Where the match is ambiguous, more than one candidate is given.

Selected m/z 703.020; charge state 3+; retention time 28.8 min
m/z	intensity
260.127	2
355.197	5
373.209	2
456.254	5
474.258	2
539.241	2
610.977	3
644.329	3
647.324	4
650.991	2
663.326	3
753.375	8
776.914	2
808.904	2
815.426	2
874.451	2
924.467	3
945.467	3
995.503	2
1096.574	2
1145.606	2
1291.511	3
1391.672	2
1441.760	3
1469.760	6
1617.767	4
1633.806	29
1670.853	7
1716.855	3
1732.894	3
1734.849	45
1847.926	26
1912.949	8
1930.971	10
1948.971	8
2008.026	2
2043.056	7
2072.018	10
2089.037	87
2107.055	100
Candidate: TGTLTQNVM(ox)TVAHVVYDNK
Estimated confidence: high
Also possible: none
Bond coverage: 12 of 18
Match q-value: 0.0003
Observed mass: 2106.038 Da
Annotated peaks: b3 260.13 | b4-18 355.20 | b4 373.21 | b5-18 456.25 | b5 474.26 | y4 539.24 | y13^2+ 753.38 | y14-17^2+ 808.90 | b8 815.43 | y7 874.45 | y16^2+ 924.47 | y8 945.47 | y10 1145.61 | y12 1391.67 | b14 1469.76 | y14 1633.81 | y15-64 1670.85 | y15-18 1716.86 | y15 1734.85 | y16 1847.93 | y17-18 1930.97 | y17 1948.97 | precursor 2107.06

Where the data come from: The sample comes from Phytophthora nicotianae. Sample details: material: zoospore cell body membrane fraction; time: zoospore stage; medium: V8 liquid medium, then 2% water agar for 7 days, zoospores released in water; extract: membrane-enriched (Mem-PER), SDS-PAGE gel band in-gel tryptic digest. Peptides were generated by digestion with trypsin. Mass spectrometer: timsTOF Pro.